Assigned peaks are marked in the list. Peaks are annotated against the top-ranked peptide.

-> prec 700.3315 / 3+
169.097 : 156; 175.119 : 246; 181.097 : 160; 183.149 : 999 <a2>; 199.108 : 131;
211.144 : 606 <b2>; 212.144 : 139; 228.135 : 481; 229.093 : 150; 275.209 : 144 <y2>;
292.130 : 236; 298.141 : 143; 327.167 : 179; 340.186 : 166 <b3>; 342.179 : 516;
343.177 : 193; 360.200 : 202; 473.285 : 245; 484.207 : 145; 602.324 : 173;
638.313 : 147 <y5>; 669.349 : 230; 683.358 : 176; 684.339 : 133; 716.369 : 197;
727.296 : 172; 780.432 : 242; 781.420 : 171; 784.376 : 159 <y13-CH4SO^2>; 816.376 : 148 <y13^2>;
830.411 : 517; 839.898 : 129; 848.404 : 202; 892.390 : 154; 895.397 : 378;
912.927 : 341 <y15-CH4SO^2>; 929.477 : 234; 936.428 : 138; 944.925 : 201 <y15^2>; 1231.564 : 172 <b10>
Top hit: [Delta:H(2)C(2)]-LAEQAERYDEMVESM[Oxidation]KK
Assignment confidence: less likely
Next best: [Delta:H(2)C(2)]-LAEQAERYDEM[Oxidation]VESMKK (less likely)
The site of the modification is ambiguous.
Measured neutral mass: 2097.973 Da

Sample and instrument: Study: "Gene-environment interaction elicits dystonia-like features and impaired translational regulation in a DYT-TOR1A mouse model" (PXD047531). Species of origin: Mus musculus. Cleaved with trypsin. MS2 spectra: HCD, acquired on Orbitrap Fusion.